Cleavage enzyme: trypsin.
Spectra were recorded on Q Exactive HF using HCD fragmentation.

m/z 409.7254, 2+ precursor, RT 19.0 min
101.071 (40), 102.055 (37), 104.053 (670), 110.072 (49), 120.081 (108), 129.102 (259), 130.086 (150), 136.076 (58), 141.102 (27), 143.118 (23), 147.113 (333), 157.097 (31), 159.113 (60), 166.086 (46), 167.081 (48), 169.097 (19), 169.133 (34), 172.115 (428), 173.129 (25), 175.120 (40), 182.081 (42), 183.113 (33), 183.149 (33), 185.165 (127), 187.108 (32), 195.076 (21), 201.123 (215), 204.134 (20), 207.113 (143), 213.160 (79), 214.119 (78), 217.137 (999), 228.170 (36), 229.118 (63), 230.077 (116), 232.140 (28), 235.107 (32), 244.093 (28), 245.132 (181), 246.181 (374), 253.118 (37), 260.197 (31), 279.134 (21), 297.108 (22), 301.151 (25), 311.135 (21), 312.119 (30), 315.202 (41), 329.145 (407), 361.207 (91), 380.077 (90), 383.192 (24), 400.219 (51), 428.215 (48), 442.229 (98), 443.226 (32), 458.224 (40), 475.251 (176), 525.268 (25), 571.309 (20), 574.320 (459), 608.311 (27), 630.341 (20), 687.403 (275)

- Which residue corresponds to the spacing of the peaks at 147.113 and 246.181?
  For a gap of 99.068, the match is valine (V), with residue mass 99.068.

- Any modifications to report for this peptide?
  None to report.

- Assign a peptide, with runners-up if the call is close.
  1. MLVNDVK (confidence 99%)

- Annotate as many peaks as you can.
  a2 at 217.14; M immonium at 104.05; y5 at 574.32; internal VND at 329.15; y2 at 246.18; y1 at 147.11; y6 at 687.40; y1-H2O at 129.10; b2 at 245.13; y4 at 475.25; y1-NH3 at 130.09; internal LV-CO at 185.17; internal ND at 230.08; internal LVND at 442.23; y3 at 361.21; internal LV at 213.16; internal VN at 214.12; internal VNDV at 428.22; y4-NH3 at 458.22; y2-H2O at 228.17